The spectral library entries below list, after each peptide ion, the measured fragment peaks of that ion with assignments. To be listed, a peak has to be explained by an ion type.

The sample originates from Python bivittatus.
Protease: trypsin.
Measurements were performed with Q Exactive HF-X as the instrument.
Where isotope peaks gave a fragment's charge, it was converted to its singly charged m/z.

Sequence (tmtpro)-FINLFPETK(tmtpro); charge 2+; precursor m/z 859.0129
120.081 7 immonium F
227.102 2 int(PE)
228.134 3 int(IN)
305.214 16 whole tag
328.150 2 int(PET)
341.218 2 int(INL)
375.202 2 int(NLF)
424.288 15 a1
451.320 24 y1
452.283 44 b1
534.358 2 y2-H2O
537.372 4 a2
552.368 20 y2
565.367 22 b2
651.415 3 a3
663.400 2 y3-H2O
679.410 44 b3
760.451 4 y4-H2O
764.499 12 a4
778.463 100 y4
792.494 52 b4
850.007 2 precursor-H2O++
907.520 1 y5-H2O
911.567 14 a5
922.537 1 b5-NH3
925.532 26 y5
939.562 48 b5
1038.616 7 y6
1152.659 9 y7
1165.659 4 b7
1265.741 4 y8
1717.018 55 precursor
Conf.: very strong, 99%

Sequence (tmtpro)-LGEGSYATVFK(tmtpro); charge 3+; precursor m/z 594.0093
120.081 20 immonium F
136.076 78 immonium Y
299.698 2 y2++
304.129 13 int(SYA-H2O)
305.214 19 whole tag
322.140 2 int(SYA)
390.303 5 a1
418.298 26 b1
451.320 63 y1
475.320 10 b2
576.364 4 a3
598.388 100 y2
604.363 28 b3
633.392 1 a4
661.384 19 b4
697.456 10 y3
798.504 3 y4
982.516 11 b7
1065.552 23 b8-H2O
1083.562 8 b8
Conf.: very strong, 99%